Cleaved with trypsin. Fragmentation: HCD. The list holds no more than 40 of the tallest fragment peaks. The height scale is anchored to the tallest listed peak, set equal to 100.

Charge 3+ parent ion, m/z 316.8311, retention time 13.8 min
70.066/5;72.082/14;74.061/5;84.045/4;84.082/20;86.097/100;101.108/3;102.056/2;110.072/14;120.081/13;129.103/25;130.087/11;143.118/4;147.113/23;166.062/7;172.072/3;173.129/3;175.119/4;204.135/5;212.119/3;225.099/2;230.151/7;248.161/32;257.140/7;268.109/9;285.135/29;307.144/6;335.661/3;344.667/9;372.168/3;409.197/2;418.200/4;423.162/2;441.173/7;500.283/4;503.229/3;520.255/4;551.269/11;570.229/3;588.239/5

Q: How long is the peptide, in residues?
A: Number of residues: 8.

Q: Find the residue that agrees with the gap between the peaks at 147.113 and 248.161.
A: The observed gap, 101.048, agrees with the residue mass of threonine (T), 101.048.

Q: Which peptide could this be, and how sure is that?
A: LFHSTDTK
Estimated confidence: very strong, 99%

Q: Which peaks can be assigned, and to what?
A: 74.061 -> y1++; 84.082 -> imm(K-NH3); 86.097 -> imm(L/I); 101.108 -> imm(K); 110.072 -> imm(H); 120.081 -> imm(F); 129.103 -> y1-H2O; 130.087 -> y1-NH3; 147.113 -> y1; 225.099 -> int. HS; 230.151 -> y2-H2O; 248.161 -> y2; 257.140 -> int. FH-CO; 285.135 -> int. FH; 335.661 -> y6-H2O++; 344.667 -> y6++; 372.168 -> int. FHS; 409.197 -> y7-H2O++; 418.200 -> y7++; 441.173 -> int. HSTD; 551.269 -> y5

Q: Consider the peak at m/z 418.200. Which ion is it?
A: It is y7++ at m/z 418.200: the last 7 residues (FHSTDTK), charge 2+.

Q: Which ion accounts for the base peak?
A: The signal at m/z 86.097 is annotated imm(L/I): the immonium ion of leucine or isoleucine.

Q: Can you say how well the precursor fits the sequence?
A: Computed m/z 316.8310, giving +0.2 ppm error.